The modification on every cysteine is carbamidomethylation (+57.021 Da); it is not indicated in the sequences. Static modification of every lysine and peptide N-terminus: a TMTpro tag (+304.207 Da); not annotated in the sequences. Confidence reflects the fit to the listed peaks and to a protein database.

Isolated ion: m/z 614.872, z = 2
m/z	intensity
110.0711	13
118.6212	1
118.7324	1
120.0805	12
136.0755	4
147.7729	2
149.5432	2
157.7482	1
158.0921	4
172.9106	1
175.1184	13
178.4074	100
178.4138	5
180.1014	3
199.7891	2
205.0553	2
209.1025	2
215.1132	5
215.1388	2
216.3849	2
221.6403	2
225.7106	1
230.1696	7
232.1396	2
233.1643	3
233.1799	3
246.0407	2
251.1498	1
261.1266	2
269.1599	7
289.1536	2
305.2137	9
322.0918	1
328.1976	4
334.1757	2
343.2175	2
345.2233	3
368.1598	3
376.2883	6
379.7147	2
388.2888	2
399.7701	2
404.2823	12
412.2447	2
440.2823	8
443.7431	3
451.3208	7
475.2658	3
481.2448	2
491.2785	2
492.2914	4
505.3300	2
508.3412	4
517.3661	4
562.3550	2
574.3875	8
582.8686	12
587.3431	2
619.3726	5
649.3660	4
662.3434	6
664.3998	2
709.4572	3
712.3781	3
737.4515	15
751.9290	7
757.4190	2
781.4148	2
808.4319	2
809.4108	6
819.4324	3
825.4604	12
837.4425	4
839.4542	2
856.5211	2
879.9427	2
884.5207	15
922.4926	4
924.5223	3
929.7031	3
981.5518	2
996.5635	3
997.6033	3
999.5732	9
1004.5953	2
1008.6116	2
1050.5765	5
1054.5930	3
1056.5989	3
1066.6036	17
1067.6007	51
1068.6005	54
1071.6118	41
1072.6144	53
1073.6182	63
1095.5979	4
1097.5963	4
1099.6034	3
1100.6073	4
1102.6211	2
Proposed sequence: VLGYFIGR 0.99
Molecular formula: C53[13C]7H94N12[15N]2O13 | Monoisotopic mass: 1227.7300 Da | Share of listed intensity explained: 20% | Cleavages seen: 7 of 7 | Protein: Glycine--tRNA ligase (GARS1, P41250) | Residues: 405-412 | Observed mass: 1227.729 Da
Assignments: 175.1184 [y(1)], 232.1396 [y(2)], 345.2233 [y(3)], 492.2914 [y(4)], 712.3781 [y(6)], 825.4604 [y(7)], 404.2823 [b(1)], 517.3661 [b(2)], 574.3875 [b(3)], 737.4515 [b(4)], 884.5207 [b(5)], 997.6033 [b(6)], 158.0921 [y(1)-NH3], 215.1132 [y(2)-NH3], 328.1976 [y(3)-NH3], 475.2658 [y(4)-NH3], 808.4319 [y(7)-NH3], 376.2883 [a(1)], 709.4572 [a(4)], 856.5211 [a(5)], 120.0805 [F immonium], 136.0755 [Y immonium], 305.2137 [cleaved tag]

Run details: The sample was prepared from Homo sapiens. Sample conditions: strain: HCT116; material: cell lysate; extract: soluble fraction after 48-58 °C heat gradient; multiplexed treatments: water control, O-acetyl-ADP-ribose, ADP-ribose, nicotinamide, NAD, AMP (1 mM each). The enzyme used for digestion was trypsin. Measured on Orbitrap Fusion Lumos (HCD).